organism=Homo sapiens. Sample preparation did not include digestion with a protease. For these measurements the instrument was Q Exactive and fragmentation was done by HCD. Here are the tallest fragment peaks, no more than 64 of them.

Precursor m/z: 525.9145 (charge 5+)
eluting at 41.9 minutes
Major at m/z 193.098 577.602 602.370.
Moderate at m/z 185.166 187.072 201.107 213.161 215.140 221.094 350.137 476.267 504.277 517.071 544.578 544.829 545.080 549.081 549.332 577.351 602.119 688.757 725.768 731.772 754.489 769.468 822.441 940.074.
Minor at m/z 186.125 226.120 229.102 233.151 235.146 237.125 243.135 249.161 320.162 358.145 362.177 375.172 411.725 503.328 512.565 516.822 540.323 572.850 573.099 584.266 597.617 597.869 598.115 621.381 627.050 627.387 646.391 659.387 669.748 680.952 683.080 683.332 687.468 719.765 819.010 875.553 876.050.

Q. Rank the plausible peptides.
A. GYVLEGKELEFYLRKIKARKGK - 99%

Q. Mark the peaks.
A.
186.125 y2-H2O
193.098 a2
221.094 b2
320.162 b3
503.328 y12+++
627.050 y15+++
627.387 y15+++ iso1
669.748 y16+++
680.952 y11++
687.468 y6
688.757 y17+++
731.772 y18+++
754.489 y12++
769.468 y19+++
819.010 y13++
875.553 y14++
876.050 y14++ iso1
940.074 y15++

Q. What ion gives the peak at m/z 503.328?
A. You are looking at y12+++ at m/z 503.328, which corresponds to the last 12 residues (FYLRKIKARKGK), charge 3+.

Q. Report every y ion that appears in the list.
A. y6, y11, y12, y13, y14, y15, y16, y17, y18 and y19.